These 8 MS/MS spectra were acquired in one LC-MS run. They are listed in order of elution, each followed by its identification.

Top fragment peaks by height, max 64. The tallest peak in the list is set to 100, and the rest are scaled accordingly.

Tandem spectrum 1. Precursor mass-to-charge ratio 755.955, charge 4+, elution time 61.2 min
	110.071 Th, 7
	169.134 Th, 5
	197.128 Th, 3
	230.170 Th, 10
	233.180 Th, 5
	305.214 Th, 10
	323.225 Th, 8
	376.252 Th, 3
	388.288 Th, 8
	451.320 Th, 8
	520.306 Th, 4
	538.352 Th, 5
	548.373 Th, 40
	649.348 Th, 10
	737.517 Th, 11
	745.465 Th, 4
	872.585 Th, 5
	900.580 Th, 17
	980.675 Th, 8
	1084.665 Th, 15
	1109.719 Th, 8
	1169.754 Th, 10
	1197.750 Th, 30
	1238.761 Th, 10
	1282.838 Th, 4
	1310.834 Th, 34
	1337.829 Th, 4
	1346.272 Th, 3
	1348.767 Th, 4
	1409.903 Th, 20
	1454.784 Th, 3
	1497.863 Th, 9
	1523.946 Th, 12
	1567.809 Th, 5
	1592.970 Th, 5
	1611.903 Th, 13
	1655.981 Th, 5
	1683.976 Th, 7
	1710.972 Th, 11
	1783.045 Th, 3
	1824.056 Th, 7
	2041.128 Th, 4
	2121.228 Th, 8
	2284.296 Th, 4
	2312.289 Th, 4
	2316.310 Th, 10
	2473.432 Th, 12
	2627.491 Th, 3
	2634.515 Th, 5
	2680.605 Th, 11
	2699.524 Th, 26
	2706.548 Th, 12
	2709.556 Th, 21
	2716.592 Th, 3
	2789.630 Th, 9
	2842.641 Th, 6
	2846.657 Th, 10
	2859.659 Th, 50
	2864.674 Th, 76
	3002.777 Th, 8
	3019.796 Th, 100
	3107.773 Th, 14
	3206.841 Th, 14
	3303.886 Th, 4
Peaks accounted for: y2 548.373, b6 1310.834, b5 1197.750, b7 1409.903, b2 900.580, b4 1084.665, y8 1611.903, b13 2473.432, b8 1523.946, b1 737.517, y9 1710.972, a5 1169.754, whole tag 305.214, y5 1238.761, y7 1497.863, y13 2121.228, y1 451.320, y3 980.675, y4 1109.719, b9 1683.976, y10 1824.056, a2 872.585, a9 1655.981, y6 1337.829, a6 1282.838, b12 2041.128, y14 2284.296, b10 1783.045
Interpretation: [TMTpro]-K[TMTpro]YPSIIVNC[Carbamidomethyl]VEEK[TMTpro]PK[TMTpro]
Est. probability: 99%
Also possible: n/a
Molecular formula: C113[13C]28H234N24[15N]8O36S | Matched intensity: 41% | Backbone bonds with an ion: 13 of 14 | Protein: 5'-3' exoribonuclease (Xrn2, A6K799)

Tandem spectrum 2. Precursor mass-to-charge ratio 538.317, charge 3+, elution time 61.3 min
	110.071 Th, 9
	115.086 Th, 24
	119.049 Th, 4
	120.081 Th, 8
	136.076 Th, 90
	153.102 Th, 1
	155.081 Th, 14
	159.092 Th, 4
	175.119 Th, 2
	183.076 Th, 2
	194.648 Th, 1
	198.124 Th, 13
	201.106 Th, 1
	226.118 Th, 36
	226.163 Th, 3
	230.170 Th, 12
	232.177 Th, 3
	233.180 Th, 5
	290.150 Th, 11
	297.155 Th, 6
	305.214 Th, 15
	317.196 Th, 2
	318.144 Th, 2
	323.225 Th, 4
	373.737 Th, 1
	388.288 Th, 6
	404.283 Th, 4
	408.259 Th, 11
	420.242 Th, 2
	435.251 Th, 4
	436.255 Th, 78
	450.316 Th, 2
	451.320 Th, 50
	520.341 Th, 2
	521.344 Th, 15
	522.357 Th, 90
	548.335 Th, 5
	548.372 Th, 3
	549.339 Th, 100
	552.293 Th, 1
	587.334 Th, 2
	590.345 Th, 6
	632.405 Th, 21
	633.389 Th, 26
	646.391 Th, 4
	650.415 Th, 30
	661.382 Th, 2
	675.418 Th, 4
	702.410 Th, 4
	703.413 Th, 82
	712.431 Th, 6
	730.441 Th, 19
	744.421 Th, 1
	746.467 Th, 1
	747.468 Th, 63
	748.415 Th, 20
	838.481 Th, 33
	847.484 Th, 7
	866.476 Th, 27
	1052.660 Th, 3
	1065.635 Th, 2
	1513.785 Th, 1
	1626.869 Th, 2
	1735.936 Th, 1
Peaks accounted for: b2 549.339, y2 522.357, imm Y 136.076, b4 703.413, b1 436.255, y4 747.468, y1 451.320, int. PQ 226.118, a5 838.481, y3 650.415, b5 866.476, y3-NH3 633.389, y3-H2O 632.405, y4-NH3 730.441, whole tag 305.214, a2 521.344, int. PG 155.081, int. PQ-CO 198.124, a1 408.259, int. PQA 297.155, a4 675.418, b3 646.391, y1(2+) 226.163, y3-NH3(2+) 317.196, int. PGY 318.144
Interpretation: [TMTpro]-MIPGYPQAK[TMTpro]
Est. probability: 99%
Also possible: n/a
Molecular formula: C62[13C]14H123N13[15N]4O18S | Matched intensity: 82% | Backbone bonds with an ion: 8 of 8 | Protein: Anoctamin (Ano10, A0ABK0LE79)

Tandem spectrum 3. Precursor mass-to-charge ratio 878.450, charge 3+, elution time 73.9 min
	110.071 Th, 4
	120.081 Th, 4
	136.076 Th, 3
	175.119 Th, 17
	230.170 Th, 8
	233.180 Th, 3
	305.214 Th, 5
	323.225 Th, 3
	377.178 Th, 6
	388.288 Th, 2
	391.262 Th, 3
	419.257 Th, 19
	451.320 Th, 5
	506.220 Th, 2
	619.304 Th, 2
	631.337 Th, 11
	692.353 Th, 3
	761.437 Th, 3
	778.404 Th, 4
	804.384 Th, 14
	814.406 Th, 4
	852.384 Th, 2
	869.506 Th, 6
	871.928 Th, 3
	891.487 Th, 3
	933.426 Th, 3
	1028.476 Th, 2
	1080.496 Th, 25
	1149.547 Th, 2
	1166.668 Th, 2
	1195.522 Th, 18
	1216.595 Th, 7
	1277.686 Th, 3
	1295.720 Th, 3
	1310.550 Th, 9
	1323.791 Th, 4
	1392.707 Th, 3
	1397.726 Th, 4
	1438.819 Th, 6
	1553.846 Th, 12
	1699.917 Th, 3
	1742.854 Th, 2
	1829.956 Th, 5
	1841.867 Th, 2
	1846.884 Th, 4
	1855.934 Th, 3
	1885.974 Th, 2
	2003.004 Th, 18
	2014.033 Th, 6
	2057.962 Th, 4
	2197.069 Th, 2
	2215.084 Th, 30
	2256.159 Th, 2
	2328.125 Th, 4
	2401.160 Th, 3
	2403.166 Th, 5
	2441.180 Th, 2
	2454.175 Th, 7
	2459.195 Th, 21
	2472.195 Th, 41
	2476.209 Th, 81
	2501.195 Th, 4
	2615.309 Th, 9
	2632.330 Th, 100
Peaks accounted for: y16 2215.084, y9 1080.496, b1 419.257, y10 1195.522, y14 2003.004, y1 175.119, y7 804.384, b8 1553.846, b3 631.337, y11 1310.550, b7 1438.819, y3 377.178, b10 1829.956, whole tag 305.214, b4 778.404, b6 1323.791, imm F 120.081, y8 933.426, b5 891.487, y13 1855.934, a1 391.262, y12(2+) 871.928, y5 619.304, y4 506.220, y16-H2O 2197.069, y12 1742.854
Interpretation: [TMTpro]-NPDFLK[TMTpro]DDFEGQLESDR
Est. probability: 99%
Also possible: n/a
Molecular formula: C103[13C]14H179N25[15N]4O39 | Matched intensity: 38% | Backbone bonds with an ion: 13 of 16 | Protein: Reelin (Reln, P58751)

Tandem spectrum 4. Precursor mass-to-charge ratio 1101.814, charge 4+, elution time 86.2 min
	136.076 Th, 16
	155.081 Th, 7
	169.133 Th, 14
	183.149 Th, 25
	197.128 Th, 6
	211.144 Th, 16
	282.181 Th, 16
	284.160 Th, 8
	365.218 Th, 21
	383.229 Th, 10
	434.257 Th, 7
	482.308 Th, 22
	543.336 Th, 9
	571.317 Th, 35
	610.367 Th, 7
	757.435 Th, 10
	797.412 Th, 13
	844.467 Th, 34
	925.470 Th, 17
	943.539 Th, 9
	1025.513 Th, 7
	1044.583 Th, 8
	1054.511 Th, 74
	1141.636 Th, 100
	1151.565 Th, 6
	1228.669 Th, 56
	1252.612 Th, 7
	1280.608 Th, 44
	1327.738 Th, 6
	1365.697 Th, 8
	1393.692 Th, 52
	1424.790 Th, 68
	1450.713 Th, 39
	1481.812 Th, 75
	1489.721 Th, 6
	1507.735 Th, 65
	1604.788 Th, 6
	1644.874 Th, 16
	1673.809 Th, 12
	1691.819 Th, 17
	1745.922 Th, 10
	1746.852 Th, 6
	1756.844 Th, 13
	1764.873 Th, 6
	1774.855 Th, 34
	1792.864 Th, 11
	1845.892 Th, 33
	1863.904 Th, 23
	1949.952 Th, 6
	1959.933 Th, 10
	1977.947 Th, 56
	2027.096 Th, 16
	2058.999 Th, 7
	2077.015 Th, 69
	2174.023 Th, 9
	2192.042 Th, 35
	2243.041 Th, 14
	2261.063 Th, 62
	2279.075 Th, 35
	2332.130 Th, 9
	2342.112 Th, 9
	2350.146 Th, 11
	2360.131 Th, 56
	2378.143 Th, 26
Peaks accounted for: y10 1141.636, y14 1481.812, b6 1054.511, b17 2077.015, y13 1424.790, b11 1507.735, b19-H2O 2261.063, b16 1977.947, b20-H2O 2360.131, y11 1228.669, b9 1393.692, b8 1280.608, b10 1450.713, b2 571.317, b18 2192.042, b19 2279.075, y7 844.467, b14-H2O 1774.855, b15-H2O 1845.892, b20 2378.143, int. PI-CO 183.149, b15 1863.904, y4 482.308, b13 1691.819, b5 925.470, y19 2027.096, int. PI 211.144, int. PIA 282.181, imm Y 136.076, y15 1644.874, int. VP-CO 169.133, b4 797.412, b13-H2O 1673.809, b14 1792.864, a20 2350.146, b16-H2O 1959.933, y16 1745.922, int. PIAT 383.229, y6 757.435, y8 943.539, b18-H2O 2174.023, y9 1044.583, int. SVP 284.160, a9 1365.697, y5 610.367, b1 434.257, b17-H2O 2058.999, int. GP 155.081, a8 1252.612, a16 1949.952, b12 1604.788, y12 1327.738, int. VP 197.128, b7 1151.565, b11-H2O 1489.721, a14 1764.873
Interpretation: [TMTpro]-EHPEQEPELGGPSTANVDSVPIATYGPVSPTVSFQPLPR
Est. probability: 99%
Also possible: n/a
Molecular formula: C190[13C]7H304N48[15N]2O64 | Matched intensity: 94% | Backbone bonds with an ion: 32 of 38 | Protein: Mitochondrial antiviral-signaling protein (Mavs, Q66HG9)

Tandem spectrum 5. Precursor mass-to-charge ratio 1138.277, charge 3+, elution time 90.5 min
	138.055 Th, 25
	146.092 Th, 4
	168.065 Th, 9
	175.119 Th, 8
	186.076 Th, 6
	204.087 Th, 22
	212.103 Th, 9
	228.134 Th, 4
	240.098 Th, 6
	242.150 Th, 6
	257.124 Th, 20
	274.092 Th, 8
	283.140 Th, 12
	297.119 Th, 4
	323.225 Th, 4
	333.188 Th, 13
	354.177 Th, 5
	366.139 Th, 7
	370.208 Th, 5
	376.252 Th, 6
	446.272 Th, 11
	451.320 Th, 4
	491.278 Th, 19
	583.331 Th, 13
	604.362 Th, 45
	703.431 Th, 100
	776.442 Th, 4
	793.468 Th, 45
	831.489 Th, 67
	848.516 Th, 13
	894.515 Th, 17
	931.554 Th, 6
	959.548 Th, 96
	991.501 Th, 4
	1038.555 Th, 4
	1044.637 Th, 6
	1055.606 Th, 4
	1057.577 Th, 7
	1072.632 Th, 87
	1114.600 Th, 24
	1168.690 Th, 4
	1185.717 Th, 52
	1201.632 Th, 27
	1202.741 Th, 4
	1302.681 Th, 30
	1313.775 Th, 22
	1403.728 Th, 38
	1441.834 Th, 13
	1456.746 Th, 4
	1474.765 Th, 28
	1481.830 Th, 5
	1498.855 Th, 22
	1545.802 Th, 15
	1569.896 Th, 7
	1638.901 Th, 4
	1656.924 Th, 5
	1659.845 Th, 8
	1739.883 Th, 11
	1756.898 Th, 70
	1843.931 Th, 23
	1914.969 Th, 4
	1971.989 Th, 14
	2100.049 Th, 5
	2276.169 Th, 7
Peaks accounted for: b4 703.431, b6 959.548, b7 1072.632, y17 1756.898, b5 831.489, b8 1185.717, b3 604.362, y7 793.468, y13 1403.728, y12 1302.681, y14 1474.765, y11 1201.632, y10 1114.600, y18 1843.931, b11 1498.855, b9 1313.775, int. QQ 257.124, b2 491.278, y8 894.515, y15 1545.802, y20 1971.989, b10 1441.834, y5 583.331, y3 333.188, int. PNA 283.140, y17-NH3 1739.883, y4 446.272, int. PN 212.103, y16 1659.845, y1 175.119, y9 1057.577, b12 1569.896, int. QL 242.150, a7 1044.637, b1 376.252, a6 931.554, int. PNAA 354.177, b13 1656.924, b11-NH3 1481.830, y21 2100.049, int. QQL 370.208, b8-NH3 1168.690, b7-NH3 1055.606, y19 1914.969, int. VQ 228.134, y7-NH3 776.442, y14-H2O 1456.746, b13-H2O 1638.901
Interpretation: [TMTpro]-ADIVQQLLQQGASPNAATTSGYTPLHLSAR
Est. probability: 99%
Also possible: n/a
Molecular formula: C142[13C]7H243N41[15N]2O48 | Matched intensity: 89% | Backbone bonds with an ion: 27 of 29 | Protein: Ankyrin-3 (Ank3, O70511)

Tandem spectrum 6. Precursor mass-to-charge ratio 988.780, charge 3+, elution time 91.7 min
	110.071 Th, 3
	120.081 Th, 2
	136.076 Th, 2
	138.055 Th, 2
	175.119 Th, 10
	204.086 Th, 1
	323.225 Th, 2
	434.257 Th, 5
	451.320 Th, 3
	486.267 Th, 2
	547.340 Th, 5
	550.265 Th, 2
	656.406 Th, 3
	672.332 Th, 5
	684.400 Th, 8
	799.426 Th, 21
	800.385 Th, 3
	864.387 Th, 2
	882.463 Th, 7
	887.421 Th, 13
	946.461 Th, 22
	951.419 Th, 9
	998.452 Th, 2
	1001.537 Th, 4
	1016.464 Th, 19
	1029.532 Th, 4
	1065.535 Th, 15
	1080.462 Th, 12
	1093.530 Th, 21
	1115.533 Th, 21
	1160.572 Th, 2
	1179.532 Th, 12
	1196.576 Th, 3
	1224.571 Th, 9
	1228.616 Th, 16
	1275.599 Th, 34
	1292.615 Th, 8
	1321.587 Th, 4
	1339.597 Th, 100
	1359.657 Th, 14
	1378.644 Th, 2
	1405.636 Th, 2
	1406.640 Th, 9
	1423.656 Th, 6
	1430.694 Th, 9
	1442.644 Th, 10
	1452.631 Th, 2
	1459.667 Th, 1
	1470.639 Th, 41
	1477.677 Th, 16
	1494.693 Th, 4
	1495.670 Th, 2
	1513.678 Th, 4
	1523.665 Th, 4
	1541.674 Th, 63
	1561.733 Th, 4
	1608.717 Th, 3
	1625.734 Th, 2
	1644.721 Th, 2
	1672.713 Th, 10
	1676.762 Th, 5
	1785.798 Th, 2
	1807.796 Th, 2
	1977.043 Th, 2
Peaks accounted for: b8 1339.597, b10 1541.674, b9 1470.639, b8-CH4SO 1275.599, b5 946.461, y10-CH4SO 1115.533, b6 1093.530, b4 799.426, y9-CH4SO 1016.464, y13-NH3 1477.677, y11-CH4SO 1228.616, a6 1065.535, y12-CH4SO 1359.657, y8-CH4SO 887.421, y9 1080.462, y10 1179.532, b11 1672.713, a9 1442.644, y1 175.119, b7 1224.571, y13-CH4SO 1430.694, y8 951.419, y12-NH3 1406.640, b3 684.400, y11 1292.615, b5-CH4SO 882.463, y12 1423.656, y15-CH4SO 1676.762, b2 547.340, b1 434.257, y6-CH4SO 672.332, y13 1494.693, b10-H2O 1523.665, y14-CH4SO 1561.733, b8-H2O 1321.587, a10 1513.678, b6-CH4SO 1029.532, imm H 110.071, y14-NH3 1608.717, a3 656.406, a7 1196.576, y7-CH4SO 800.385, y7 864.387, b12 1785.798, b14-H2O(2+) 998.452, b7-CH4SO 1160.572, y4-CH4SO 486.267, y16-CH4SO 1807.796, imm F 120.081, y4 550.265, y14 1625.734, a11 1644.721, y12-H2O 1405.636, b9-H2O 1452.631
Interpretation: [TMTpro]-ELHDM[Oxidation]FMDMAMLVESQGEM[Oxidation]IDR
Est. probability: 99%
Also possible: n/a
Molecular formula: C117[13C]7H199N29[15N]2O42S5 | Matched intensity: 97% | Backbone bonds with an ion: 17 of 21 | Protein: Syntaxin-1A (Stx1a, P32851)

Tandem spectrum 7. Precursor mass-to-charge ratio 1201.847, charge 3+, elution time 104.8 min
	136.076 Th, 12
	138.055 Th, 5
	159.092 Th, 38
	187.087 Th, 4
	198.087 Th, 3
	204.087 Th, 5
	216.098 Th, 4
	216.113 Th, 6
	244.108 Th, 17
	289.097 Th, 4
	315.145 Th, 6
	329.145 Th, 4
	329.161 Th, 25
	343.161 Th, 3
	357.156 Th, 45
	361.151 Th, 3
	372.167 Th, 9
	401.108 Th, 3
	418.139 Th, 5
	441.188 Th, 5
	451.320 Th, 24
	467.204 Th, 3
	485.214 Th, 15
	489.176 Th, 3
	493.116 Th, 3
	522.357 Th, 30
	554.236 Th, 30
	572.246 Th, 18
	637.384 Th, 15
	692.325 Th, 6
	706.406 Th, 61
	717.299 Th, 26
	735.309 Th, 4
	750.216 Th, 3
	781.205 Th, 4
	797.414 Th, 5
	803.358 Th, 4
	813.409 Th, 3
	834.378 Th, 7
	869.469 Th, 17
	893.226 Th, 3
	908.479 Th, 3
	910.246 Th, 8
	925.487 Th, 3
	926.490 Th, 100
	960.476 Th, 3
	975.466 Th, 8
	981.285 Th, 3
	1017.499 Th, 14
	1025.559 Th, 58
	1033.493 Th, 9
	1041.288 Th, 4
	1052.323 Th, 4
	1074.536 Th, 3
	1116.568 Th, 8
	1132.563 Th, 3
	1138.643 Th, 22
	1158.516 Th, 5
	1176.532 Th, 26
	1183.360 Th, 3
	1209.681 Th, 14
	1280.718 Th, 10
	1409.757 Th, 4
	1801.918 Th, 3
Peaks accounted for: b3 357.156, imm W 159.092, b5-H2O 554.236, y2 522.357, b6-H2O 717.299, b10 1176.532, a3 329.161, y1 451.320, b5 572.246, int. GW 244.108, y3 637.384, b4 485.214, y6 1017.499, imm Y 136.076, int. GWQ 372.167, y7 1116.568, b7 834.378, int. WQ 315.145, int. GW-CO 216.113, b10-H2O 1158.516, y4 797.414, int. C[Carbamidomethyl]QE 418.139, b6 735.309, int. C[Carbamidomethyl]Q 289.097, int. QS 216.098, int. VDN 329.145, int. QS-H2O 198.087, int. C[Carbamidomethyl]DGC[Carbamidomethyl] 493.116, int. DNL 343.161, y5 960.476, b4-H2O 467.204, int. C[Carbamidomethyl]QEA 489.176
Interpretation: [Acetyl]-AGWQSYVDNLM[Oxidation]C[Carbamidomethyl]DGC[Carbamidomethyl]C[Carbamidomethyl]QEAAIVGYC[Carbamidomethyl]DAK[TMTpro]
Est. probability: 90%
Also possible: n/a
Molecular formula: C144[13C]7H228N38[15N]2O52S5 | Matched intensity: 52% | Backbone bonds with an ion: 13 of 27 | Protein: Profilin-2 (Pfn2, Q9EPC6)

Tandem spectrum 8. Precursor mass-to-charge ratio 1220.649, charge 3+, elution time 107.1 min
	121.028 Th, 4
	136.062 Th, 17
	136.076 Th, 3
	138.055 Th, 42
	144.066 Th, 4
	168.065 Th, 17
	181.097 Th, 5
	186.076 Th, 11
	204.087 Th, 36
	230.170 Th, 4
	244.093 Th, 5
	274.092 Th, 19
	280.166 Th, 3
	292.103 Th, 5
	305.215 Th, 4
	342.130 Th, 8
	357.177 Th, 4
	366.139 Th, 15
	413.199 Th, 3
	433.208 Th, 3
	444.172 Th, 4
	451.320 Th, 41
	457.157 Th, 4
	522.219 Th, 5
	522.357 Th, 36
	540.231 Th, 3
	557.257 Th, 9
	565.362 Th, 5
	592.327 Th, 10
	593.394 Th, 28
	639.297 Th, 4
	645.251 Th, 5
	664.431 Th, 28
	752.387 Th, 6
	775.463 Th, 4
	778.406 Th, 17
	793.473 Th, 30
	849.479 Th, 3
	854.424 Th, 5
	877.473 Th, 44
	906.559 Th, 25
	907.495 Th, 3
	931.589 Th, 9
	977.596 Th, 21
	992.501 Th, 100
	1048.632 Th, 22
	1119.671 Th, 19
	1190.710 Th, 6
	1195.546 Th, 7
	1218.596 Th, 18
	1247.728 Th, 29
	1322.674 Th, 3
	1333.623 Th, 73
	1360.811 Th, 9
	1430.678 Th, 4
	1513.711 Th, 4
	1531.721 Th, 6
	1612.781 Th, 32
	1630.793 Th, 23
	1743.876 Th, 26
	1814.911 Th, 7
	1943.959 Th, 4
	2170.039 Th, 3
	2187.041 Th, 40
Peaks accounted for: b6 992.501, b9 1333.623, b5 877.473, y1 451.320, b17 2187.041, y2 522.357, b12-H2O 1612.781, y5 793.473, y11 1247.728, y4 664.431, y3 593.394, b13 1743.876, y6 906.559, b12 1630.793, y8 1048.632, y7 977.596, y9 1119.671, b8 1218.596, b4 778.406, b3 592.327, y12 1360.811, int. DPE 342.130, b14 1814.911, y10 1190.710, b11 1531.721, int. EN 244.093, int. DPED 457.157, int. NEL 357.177, y5-H2O 775.463, b11-H2O 1513.711, int. AENE 444.172, whole tag 305.215, b15 1943.959, b10 1430.678, int. PEDPTV 639.297, a5 849.479, int. PEDPT 540.231
Interpretation: [TMTpro]-GTEWVDPEDPTVIAENELLGAAAAIEAAAK[TMTpro]
Est. probability: 99%
Also possible: n/a
Molecular formula: C150[13C]14H261N35[15N]4O54 | Matched intensity: 74% | Backbone bonds with an ion: 25 of 29

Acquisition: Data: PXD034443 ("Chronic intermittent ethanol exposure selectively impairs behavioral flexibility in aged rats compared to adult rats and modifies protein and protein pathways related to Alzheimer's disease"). The origin of the sample is Rattus norvegicus. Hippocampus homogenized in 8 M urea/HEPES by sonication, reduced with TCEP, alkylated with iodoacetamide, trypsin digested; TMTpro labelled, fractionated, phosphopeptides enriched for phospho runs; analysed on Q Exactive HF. Experimental condition: material: hippocampus; time: young adult (8 weeks old at start); tmt mix: ethanol gavage and water gavage rats; fraction: 17. The digest was prepared with trypsin. The spectra were recorded on Q Exactive HF.